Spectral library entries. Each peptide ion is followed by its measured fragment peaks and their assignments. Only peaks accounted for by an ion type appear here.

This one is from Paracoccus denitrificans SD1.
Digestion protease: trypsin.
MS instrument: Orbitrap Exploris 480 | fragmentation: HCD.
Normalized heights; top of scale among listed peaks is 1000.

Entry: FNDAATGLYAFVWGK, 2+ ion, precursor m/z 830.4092
120.0810 [1000] "F immonium"
129.1024 [186] "y1-H2O"
130.0865 [76] "y1-NH3"
136.0755 [261] "Y immonium"
143.1183 [76] "int GL-CO"
147.1127 [117] "y1"
159.0916 [134] "W immonium"
171.1127 [48] "int GL"
186.1236 [40] "y2-H2O"
187.0713 [93] "int DA"
204.1342 [255] "y2"
230.0774 [104] "int ND"
234.1240 [98] "a2"
245.0938 [136] "b2-NH3"
258.1073 [44] "int DAA"
262.1185 [294] "b2"
301.1140 [208] "int NDA"
360.1183 [108] "b3-NH3"
372.1518 [109] "int NDAA"
377.1447 [551] "b3"
390.2135 [557] "y3"
420.1902 [41] "a4"
431.1549 [110] "b4-NH3"
448.1815 [156] "b4"
489.2831 [276] "y4"
636.3502 [191] "y5"
707.3882 [202] "y6"
821.8932 [39] "prec-NH3++"
870.4492 [314] "y7"
983.5389 [90] "y8"
1040.5592 [371] "y9"
1141.6068 [411] "y10"
1212.6422 [278] "y11"
1283.6769 [130] "y12"
1398.6982 [150] "y13"
Match confidence: 99%

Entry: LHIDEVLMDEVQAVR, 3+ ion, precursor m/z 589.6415
158.0926 [21] "y1-NH3"
175.1189 [293] "y1"
217.0817 [64] "int DE-CO"
217.1368 [53] "int LM-CO"
223.1548 [18] "a2"
245.0764 [209] "int DE"
245.1308 [20] "int LM"
247.0748 [161] "int MD"
251.1499 [292] "b2"
257.1613 [45] "y2-NH3"
274.1866 [98] "y2"
286.6796 [47] "y5++"
344.1442 [58] "int DEV"
345.2237 [255] "y3"
360.1587 [52] "int LMD"
364.2339 [153] "b3"
366.1763 [17] "int HID"
376.1187 [77] "int MDE"
410.7318 [18] "b7++"
456.2559 [101] "y4-NH3"
457.2296 [44] "int IDEV"
473.2825 [640] "y4"
479.2614 [102] "b4"
495.2204 [52] "int HIDE"
572.3505 [489] "y5"
580.3068 [57] "y10++"
608.3030 [361] "b5"
679.3760 [167] "a6"
683.3824 [94] "y6-H2O"
689.3582 [40] "b6-H2O"
701.3936 [393] "y6"
707.3710 [1000] "b6"
792.4651 [79] "a7"
798.4097 [63] "y7-H2O"
799.3984 [34] "y7-NH3"
816.4197 [870] "y7"
820.4548 [496] "b7"
929.4507 [39] "y8-H2O"
947.4606 [489] "y8"
951.4973 [58] "b8"
1060.5427 [69] "y9"
1066.5250 [100] "b9"
1195.5726 [89] "b10"
Match confidence: 99%

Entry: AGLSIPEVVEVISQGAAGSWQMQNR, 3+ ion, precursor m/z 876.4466
201.1229 [76] "int LS"
216.0982 [96] "int SQ"
227.1021 [162] "int PE"
229.1180 [53] "int EV"
242.1493 [158] "b3"
257.1237 [30] "int QGA"
273.1184 [105] "int SQG"
289.1621 [168] "y2"
311.1711 [829] "b4-H2O"
326.1718 [257] "int PEV"
328.1855 [78] "int EVV"
329.1820 [281] "b4"
414.2698 [224] "a5"
417.2206 [173] "y3"
424.2553 [357] "b5-H2O"
425.2387 [202] "int PEVV"
442.2657 [180] "b5"
548.2601 [330] "y4"
554.2826 [343] "int PEVVE"
653.3514 [461] "int PEVVEV"
658.3023 [69] "y12-H2O++"
659.2964 [82] "y5-NH3"
676.3203 [309] "y5"
749.4180 [77] "b8-H2O"
848.4808 [48] "b9-H2O"
862.3977 [312] "y6"
949.4316 [293] "y7"
989.4246 [30] "y8-NH3"
995.5393 [74] "b10"
1006.4504 [1000] "y8"
1060.4683 [52] "y9-NH3"
1076.5991 [93] "b11-H2O"
1077.4828 [547] "y9"
1093.5327 [48] "y20++"
1148.5276 [228] "y10"
1205.5470 [620] "y11"
1333.6117 [159] "y12"
1403.6211 [52] "y13-NH3"
1420.6377 [348] "y13"
1533.7262 [166] "y14"
1632.7977 [82] "y15"
Match confidence: 99%

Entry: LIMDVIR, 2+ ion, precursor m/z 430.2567
72.0815 [91] "V immonium"
86.0970 [1000] "L/I immonium"
104.0534 [53] "M immonium"
158.0917 [11] "y1-NH3"
175.1188 [113] "y1"
199.1804 [661] "a2"
227.1752 [136] "b2"
247.0748 [20] "int MD"
271.1767 [31] "y2-NH3"
288.2038 [37] "y2"
346.1422 [36] "int MDV"
387.2709 [160] "y3"
502.2982 [127] "y4"
633.3387 [662] "y5"
746.4229 [85] "y6"
Match confidence: 99%